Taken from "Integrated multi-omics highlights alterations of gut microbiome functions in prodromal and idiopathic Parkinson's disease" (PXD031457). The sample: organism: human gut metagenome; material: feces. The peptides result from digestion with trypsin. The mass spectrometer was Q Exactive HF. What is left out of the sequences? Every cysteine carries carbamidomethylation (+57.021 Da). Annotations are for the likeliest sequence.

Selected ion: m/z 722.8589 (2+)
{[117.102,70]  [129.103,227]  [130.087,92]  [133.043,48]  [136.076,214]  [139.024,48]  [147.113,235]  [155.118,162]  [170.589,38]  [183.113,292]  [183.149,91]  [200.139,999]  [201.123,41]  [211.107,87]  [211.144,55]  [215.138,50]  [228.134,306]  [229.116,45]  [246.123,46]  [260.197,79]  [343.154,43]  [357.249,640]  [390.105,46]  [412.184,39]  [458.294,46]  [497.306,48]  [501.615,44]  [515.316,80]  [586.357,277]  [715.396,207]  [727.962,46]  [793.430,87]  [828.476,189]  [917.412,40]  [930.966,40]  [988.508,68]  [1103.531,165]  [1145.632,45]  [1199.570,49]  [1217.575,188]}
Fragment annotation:
| m/z | ion |
|---|---|
| 147.113 | y1 +K |
| 260.197 | y2 +L |
| 357.249 | y3 +P |
| 458.294 | y4 +T |
| 515.316 | y5 +G |
| 586.357 | y6 +A |
| 715.396 | y7 +E |
| 828.476 | y8 +I |
| 988.508 | y9 +C |
| 1103.531 | y10 +D |
| 1217.575 | y11 +N |
| 228.134 | b2 +NL |
| 129.103 | y1-H2O |
| 130.087 | y1-NH3 |
| 497.306 | y5-H2O |
| 1199.570 | y11-H2O |
| 211.107 | b2-NH3 |
| 200.139 | a2 |
| 183.149 | PL-CO internal |
| 211.144 | PL internal |
| 390.105 | NDC internal |
| 133.043 | imm(C(cam)) |
First choice: NLNDCIEAGTPLK
P(correct): 99%
Mods: only the fixed ones | Elemental formula: C60H101N17O22S | Precursor error: +0.3 ppm | Matched intensity: 75% | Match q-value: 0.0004 | Observed mass: 1443.703 Da | Order not fixed by the main ion series: N1-L2